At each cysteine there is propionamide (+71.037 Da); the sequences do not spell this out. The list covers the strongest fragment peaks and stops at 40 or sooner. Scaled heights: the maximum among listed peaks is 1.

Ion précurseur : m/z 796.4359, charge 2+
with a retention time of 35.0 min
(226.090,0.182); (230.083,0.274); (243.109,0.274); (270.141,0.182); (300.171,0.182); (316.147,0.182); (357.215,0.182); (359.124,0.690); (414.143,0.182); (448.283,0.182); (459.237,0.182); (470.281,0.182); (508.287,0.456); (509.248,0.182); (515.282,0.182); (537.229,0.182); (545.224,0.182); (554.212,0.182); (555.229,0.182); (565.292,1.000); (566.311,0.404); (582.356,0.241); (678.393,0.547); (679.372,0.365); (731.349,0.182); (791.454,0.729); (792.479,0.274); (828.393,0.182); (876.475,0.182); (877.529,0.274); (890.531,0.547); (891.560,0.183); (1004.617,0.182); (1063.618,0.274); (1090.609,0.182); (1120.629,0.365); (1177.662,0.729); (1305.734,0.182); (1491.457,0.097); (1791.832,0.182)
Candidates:
- ATNQSSLVLIGDVFK [0.99]
Modified residues: none; Chemical formula: C71H118N18O23; Calculated monoisotopic mass: 1590.8617 Da; Explained intensity: 36%; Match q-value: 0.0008; Measured neutral mass: 1590.857 Da; Stretches of unproven order: A1-N3, S5-L7, D12-K15
Annotation: {"565.292": "y5+", "791.454": "y7+", "1177.662": "y11+", "678.393": "y6+", "890.531": "y8+", "508.287": "y4+", "1305.734": "y12+"}

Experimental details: The analysed material came from Dicentrarchus labrax. Conditions of this sample: run type: pooled QC. Enzyme: trypsin. The spectra were recorded on TripleTOF 5600.